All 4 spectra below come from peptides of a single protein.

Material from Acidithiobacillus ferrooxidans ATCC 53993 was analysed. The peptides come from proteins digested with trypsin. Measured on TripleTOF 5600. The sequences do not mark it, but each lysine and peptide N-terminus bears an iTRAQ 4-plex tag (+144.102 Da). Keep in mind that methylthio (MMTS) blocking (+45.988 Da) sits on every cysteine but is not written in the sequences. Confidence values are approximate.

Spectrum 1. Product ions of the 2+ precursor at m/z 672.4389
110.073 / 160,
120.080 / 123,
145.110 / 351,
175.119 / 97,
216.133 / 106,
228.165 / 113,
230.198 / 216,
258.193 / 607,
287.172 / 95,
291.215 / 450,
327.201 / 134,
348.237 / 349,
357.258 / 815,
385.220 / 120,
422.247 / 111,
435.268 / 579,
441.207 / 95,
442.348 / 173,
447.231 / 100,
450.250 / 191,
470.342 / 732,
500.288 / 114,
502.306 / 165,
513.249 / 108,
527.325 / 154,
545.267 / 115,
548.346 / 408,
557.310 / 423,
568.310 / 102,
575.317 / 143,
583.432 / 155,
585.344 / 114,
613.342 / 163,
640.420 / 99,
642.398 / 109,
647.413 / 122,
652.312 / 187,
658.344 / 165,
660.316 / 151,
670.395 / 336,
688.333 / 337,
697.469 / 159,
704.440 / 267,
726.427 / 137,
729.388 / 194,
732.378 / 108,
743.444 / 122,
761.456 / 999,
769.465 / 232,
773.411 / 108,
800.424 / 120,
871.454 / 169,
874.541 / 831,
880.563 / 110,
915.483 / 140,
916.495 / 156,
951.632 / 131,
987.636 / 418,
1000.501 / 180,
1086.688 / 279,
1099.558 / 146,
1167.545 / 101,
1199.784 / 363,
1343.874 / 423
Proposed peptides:
#1 LVIIGGVLSGK, 99%
Fragment annotation: 145.110 is cleaved tag | 230.198 is a1 | 258.193 is b1 | 291.215 is y1 | 327.201 is int(IGGV) | 348.237 is y2 | 357.258 is b2 | 435.268 is y3 | 442.348 is a3 | 470.342 is b3 | 548.346 is y4 | 583.432 is b4 | 647.413 is y5 | 697.469 is b6 | 704.440 is y6 | 743.444 is y7-H2O | 761.456 is y7 | 874.541 is y8 | 987.636 is y9 | 1086.688 is y10 | 1343.874 is prec

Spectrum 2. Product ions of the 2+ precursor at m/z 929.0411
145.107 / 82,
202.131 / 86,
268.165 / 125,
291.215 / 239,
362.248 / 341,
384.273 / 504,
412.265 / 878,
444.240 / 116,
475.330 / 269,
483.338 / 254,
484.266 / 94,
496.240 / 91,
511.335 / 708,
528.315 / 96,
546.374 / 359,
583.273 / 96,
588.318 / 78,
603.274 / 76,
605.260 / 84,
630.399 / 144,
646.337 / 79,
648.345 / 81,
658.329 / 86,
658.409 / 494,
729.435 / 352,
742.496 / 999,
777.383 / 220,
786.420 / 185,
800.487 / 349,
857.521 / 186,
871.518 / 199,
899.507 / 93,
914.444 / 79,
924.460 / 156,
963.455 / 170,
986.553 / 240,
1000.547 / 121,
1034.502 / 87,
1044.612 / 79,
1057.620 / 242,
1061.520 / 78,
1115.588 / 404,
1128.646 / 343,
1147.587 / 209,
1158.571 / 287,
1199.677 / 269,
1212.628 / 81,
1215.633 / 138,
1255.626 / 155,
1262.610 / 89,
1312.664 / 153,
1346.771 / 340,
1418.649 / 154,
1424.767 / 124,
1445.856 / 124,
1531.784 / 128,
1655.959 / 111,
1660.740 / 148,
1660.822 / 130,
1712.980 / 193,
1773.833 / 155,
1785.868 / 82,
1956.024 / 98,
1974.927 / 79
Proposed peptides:
#1 GPLVFAAAEDPVALAK, 99%
Fragment annotation: 202.131 is b1 | 268.165 is int(PVA) | 291.215 is y1 | 362.248 is y2 | 384.273 is a3 | 412.265 is b3 | 475.330 is y3 | 483.338 is a4 | 511.335 is b4 | 528.315 is int(PLVFA) | 546.374 is y4 | 658.409 is b5 | 729.435 is b6 | 742.496 is y6 | 800.487 is b7 | 857.521 is y7 | 871.518 is b8 | 986.553 is y8 | 1000.547 is b9 | 1057.620 is y9 | 1115.588 is b10 | 1128.646 is y10 | 1199.677 is y11 | 1212.628 is b11 | 1655.959 is y15

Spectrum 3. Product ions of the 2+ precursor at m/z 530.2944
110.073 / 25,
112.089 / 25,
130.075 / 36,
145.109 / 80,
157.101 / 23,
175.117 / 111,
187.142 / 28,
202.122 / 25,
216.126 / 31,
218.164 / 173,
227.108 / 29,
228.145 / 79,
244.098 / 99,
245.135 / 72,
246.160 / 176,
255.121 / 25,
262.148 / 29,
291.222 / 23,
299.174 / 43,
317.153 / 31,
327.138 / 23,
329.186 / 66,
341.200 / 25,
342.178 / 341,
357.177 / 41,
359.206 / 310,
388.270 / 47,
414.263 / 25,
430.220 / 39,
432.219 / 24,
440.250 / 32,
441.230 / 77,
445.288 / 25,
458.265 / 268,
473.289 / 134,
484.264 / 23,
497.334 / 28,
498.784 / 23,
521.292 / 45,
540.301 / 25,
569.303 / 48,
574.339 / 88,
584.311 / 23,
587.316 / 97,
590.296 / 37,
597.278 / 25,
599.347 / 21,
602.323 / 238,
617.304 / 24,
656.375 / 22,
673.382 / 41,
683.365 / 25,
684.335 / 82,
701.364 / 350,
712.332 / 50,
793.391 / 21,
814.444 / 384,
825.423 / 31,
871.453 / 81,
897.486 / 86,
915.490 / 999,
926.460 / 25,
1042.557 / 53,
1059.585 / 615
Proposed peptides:
#1 TLNEVPSR, 99%
Fragment annotation: 112.089 is imm R-NH3 | 145.109 is cleaved tag | 175.117 is y1 | 218.164 is a1 | 246.160 is b1 | 262.148 is y2 | 341.200 is y3-H2O | 342.178 is y3-NH3 | 357.177 is int(LNE) | 359.206 is y3 | 445.288 is a3 | 458.265 is y4 | 473.289 is b3 | 521.292 is prec-H2O^2 | 569.303 is y5-H2O | 584.311 is b4-H2O | 587.316 is y5 | 602.323 is b4 | 684.335 is y6-NH3 | 701.364 is y6 | 814.444 is y7

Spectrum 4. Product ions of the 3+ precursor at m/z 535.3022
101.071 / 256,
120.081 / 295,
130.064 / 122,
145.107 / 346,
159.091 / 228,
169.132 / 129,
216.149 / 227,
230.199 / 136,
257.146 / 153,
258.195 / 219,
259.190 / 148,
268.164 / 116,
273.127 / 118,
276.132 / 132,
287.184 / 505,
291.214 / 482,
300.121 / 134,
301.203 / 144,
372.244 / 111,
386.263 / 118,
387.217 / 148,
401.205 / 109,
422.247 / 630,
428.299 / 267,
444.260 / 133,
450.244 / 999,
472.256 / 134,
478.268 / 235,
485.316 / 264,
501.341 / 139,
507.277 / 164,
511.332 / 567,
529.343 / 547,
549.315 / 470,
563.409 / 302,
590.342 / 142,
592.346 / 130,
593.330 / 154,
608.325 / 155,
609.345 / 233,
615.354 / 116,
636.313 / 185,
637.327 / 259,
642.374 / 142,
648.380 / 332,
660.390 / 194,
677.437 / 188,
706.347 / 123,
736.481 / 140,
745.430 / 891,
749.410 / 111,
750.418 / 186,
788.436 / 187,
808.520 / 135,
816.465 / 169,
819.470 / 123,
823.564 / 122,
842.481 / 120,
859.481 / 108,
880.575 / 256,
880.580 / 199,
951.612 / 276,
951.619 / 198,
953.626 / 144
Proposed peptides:
#1 LLGTMQAPVAGFVR, 99%
Fragment annotation: 101.071 is imm Q | 120.081 is imm F | 145.107 is cleaved tag | 230.199 is a1 | 258.195 is b1 | 268.164 is int(APV) | 276.132 is int(AGF) | 428.299 is b3 | 472.256 is int(PVAGF) | 478.268 is y4 | 511.332 is b4-H2O | 529.343 is b4 | 549.315 is y5 | 608.325 is y12-H2O^2 | 642.374 is b5-H2O | 648.380 is y6 | 660.390 is b5 | 745.430 is y7 | 788.436 is b6 | 816.465 is y8 | 859.481 is b7

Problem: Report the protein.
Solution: Large ribosomal subunit protein uL10 (rplJ, B5ELX0).

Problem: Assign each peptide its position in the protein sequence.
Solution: GPLVFAAAEDPVALAK (78-93), LVIIGGVLSGK (105-115), LLGTMQAPVAGFVR (138-151), TLNEVPSR (152-159).

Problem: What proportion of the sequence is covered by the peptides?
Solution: 49 of 173 residues (28%).